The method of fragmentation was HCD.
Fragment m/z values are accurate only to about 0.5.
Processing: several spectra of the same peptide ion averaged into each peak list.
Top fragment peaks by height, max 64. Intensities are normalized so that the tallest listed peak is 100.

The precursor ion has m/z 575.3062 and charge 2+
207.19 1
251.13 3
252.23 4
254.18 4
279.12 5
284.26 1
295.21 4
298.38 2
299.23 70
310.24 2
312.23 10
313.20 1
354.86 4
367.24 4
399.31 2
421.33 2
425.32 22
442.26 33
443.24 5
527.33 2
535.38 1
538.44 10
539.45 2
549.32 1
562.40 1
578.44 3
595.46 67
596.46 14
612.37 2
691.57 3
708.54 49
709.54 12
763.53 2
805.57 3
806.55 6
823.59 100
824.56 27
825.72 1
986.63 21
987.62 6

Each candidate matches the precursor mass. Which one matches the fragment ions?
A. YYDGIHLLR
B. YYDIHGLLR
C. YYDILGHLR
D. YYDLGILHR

Which one? D, YYDLGILHR.

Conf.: 99%
Fragment matches: y7 = 823.59, a2 = 299.23, y5 = 595.46, y6 = 708.54, b3 = 442.26, y7 iso1 = 824.56, y3 = 425.32, y8 = 986.63, y5 iso1 = 596.46, y6 iso1 = 709.54, y4 = 538.44, y2 = 312.23, y8 iso1 = 987.62, y7-NH3 = 806.55, b3 iso1 = 443.24, y2-NH3 = 295.21, y6++ = 354.86, y5-NH3 = 578.44, y7-H2O = 805.57, y6-NH3 = 691.57, y5++ = 298.38, b5 = 612.37, y4 iso1 = 539.45